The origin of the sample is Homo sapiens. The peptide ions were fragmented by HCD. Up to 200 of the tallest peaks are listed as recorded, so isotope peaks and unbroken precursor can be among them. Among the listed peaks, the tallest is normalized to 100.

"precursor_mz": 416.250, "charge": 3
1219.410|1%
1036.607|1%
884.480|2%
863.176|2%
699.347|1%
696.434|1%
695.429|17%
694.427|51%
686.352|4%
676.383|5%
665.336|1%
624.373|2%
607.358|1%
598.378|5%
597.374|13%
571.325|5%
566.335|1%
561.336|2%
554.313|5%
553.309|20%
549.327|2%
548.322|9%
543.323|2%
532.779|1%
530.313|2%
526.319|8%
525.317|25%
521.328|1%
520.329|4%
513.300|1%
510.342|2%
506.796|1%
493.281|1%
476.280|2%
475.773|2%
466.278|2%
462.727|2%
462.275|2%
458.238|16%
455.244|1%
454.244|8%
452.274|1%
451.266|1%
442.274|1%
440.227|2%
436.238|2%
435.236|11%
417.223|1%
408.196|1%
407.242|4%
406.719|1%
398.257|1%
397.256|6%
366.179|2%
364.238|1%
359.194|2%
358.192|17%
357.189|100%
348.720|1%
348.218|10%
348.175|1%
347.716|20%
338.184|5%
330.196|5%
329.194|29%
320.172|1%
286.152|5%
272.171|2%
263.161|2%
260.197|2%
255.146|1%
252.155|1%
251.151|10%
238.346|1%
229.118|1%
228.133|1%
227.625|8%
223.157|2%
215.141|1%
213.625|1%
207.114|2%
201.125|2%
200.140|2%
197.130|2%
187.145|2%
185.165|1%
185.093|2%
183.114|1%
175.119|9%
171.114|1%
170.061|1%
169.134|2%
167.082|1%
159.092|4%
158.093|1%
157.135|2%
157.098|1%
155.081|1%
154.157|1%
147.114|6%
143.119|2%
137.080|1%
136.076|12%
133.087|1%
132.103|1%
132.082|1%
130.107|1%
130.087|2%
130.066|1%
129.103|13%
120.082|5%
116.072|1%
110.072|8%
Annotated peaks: 147.11 (y(1)) | 260.20 (y(2)) | 397.26 (y(3)) | 510.34 (y(4)) | 597.37 (y(5)) | 694.43 (y(6)) | 347.72 (y(6) 2+) | 286.15 (b(2)) | 357.19 (b(3)) | 454.24 (b(4)) | 227.63 (b(4) 2+) | 553.31 (b(5)) | 129.10 (y(1)-H2O) | 130.09 (y(1)-NH3) | 329.19 (a(3)) | 525.32 (a(5)) | 157.10 (PS-CO internal) | 167.08 (PS-H2O internal) | 169.13 (PV-CO internal) | 183.11 (SL-H2O internal) | 185.09 (PS internal) | 197.13 (PV internal) | 201.13 (SL internal) | 223.16 (LH-CO internal) | 251.15 (LH internal) | 320.17 (SLH-H2O internal) | 338.18 (SLH internal) | 364.24 (LHL internal) | 435.24 (PSLH internal) | 451.27 (SLHL internal) | 548.32 (PSLHL internal) | 110.07 (imm H) | 130.11 (y(1)-H2O iso1) | 252.16 (LH internal iso1) | 330.20 (a(3) iso1) | 348.22 (y(6) 2+ iso1) | 348.72 (y(6) 2+ iso2) | 358.19 (b(3) iso1) | 359.19 (b(3) iso2) | 398.26 (y(3) iso1) | 436.24 (PSLH internal iso1) | 455.24 (b(4) iso1) | 526.32 (a(5) iso1) | 549.33 (PSLHL internal iso1) | 554.31 (b(5) iso1) | 598.38 (y(5) iso1) | 695.43 (y(6) iso1) | 696.43 (y(6) iso2)
Top hit: REAPVPSLHLK (prob. 90%)
Mods: none
Chemical formula: C56H95N17O15
Monoisotopic mass: 1245.7194 Da
Cleavages seen: 9 of 10
Protein match: Adipose-secreted signaling protein (ADISSP, Q9GZN8)
Measured neutral mass: 1245.728 Da
Residues whose order the peaks leave open: R1-E2